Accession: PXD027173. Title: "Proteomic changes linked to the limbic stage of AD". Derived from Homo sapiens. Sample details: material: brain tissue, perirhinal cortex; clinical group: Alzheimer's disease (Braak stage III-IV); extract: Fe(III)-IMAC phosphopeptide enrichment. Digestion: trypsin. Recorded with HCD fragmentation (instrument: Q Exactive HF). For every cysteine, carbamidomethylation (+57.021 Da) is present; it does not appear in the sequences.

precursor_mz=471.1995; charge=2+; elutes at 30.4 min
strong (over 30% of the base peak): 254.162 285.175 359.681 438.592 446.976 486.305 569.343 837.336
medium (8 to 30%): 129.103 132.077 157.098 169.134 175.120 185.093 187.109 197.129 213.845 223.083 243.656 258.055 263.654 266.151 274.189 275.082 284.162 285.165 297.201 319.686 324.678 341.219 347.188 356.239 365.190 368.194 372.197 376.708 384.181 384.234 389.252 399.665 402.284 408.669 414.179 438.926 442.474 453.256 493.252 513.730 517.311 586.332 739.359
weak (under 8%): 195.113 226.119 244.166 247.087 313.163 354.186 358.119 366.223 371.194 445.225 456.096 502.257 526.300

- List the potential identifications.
  NCT(ph)PTLR (99%)

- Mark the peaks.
  175.120: y_1; 243.656: y_4++; 247.087: a_2; 258.055: b_2-NH3; 275.082: b_2; 285.175: y_5-H3PO4++; 358.119: b_3-H3PO4; 365.190: y_6-H3PO4++; 389.252: y_3; 414.179: y_6++; 456.096: b_3; 486.305: y_4; 569.343: y_5-H3PO4

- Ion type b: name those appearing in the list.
  b2 and b3.

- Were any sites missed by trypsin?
  Missed sites: 0.

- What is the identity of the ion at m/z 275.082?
  m/z 275.082 is b_2: the first 2 residues (NC), charge 1+.

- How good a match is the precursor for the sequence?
  We calculate m/z 471.1992, so the error is +0.7 ppm.